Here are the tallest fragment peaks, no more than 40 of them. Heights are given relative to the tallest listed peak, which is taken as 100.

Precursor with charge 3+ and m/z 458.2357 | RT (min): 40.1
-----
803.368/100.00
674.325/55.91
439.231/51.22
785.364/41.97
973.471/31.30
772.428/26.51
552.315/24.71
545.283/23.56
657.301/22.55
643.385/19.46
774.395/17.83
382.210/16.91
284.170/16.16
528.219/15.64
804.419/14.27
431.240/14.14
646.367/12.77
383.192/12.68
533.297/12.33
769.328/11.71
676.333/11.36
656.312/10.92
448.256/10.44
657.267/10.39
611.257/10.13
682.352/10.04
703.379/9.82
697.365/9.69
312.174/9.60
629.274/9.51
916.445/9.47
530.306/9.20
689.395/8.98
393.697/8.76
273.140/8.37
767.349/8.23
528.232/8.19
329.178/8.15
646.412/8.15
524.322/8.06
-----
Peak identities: y2 = 284.170; y3 = 431.240; y4 = 545.283; y4^2+ = 273.140; y5 = 674.325; y6 = 803.368; y7 = 916.445; y8 = 973.471; b3 = 329.178; y5-18 = 656.312; y5-17 = 657.301; y6-18 = 785.364; b4-18 = 382.210; b4-17 = 383.192; b5-18 = 439.231; b6-18 = 552.315; b7-17 = 682.352; internal ENFH = 528.219
Top candidate: QSIAGLEENFHK
Posterior probability: 99%
Precursor error: +5.1 ppm; Intensity explained: 65%; Source protein: Myc box-dependent-interacting protein 1 (BIN1, O00499); Location: 243-254; Protein's organism: Homo sapiens; Peptide ends: one end was not made by the enzyme; Order taken from the database: Q1-I3, H11-K12

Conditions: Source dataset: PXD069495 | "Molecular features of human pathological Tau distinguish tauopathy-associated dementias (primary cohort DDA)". Species: Homo sapiens. Sample conditions: material: cerebral cortex; clinical group: chronic traumatic encephalopathy; extract: sarkosyl-insoluble fraction. Digested with trypsin. The experiment used timsTOF Pro as its mass spectrometer.